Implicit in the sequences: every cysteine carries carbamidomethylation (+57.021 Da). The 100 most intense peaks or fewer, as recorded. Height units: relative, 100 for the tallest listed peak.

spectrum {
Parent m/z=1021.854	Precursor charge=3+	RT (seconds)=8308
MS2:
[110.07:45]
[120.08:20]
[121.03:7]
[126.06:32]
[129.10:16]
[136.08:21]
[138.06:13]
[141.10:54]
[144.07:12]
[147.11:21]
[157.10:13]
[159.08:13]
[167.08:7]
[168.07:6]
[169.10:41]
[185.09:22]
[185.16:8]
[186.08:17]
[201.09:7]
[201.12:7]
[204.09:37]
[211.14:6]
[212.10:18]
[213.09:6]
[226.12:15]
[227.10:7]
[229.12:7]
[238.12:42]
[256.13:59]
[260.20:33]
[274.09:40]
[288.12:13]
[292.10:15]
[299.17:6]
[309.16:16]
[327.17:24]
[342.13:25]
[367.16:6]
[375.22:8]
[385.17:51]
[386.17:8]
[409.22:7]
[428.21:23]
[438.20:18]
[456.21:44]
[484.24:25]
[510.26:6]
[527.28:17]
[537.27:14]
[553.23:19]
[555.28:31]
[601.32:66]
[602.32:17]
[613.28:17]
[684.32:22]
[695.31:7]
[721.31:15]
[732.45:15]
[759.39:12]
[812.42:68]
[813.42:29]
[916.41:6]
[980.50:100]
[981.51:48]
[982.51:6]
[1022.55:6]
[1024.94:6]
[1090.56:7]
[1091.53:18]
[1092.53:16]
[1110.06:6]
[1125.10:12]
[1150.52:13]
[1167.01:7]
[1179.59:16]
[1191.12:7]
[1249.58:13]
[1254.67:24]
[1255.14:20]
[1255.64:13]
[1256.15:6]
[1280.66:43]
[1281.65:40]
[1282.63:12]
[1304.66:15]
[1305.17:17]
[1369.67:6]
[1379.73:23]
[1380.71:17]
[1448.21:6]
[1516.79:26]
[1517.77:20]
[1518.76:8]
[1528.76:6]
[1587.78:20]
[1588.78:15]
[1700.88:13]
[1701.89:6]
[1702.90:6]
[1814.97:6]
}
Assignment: no peptide assigned
Precursor neutral mass: 3062.540 Da

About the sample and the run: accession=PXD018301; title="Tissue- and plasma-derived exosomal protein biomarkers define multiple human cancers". Species listed for the study: Homo sapiens and Mus musculus. Experimental condition: material: exosomes from cell culture supernatant; extract: sequential ultracentrifugation, tryptic digest. Digestion: trypsin. Fragment ions were generated by HCD.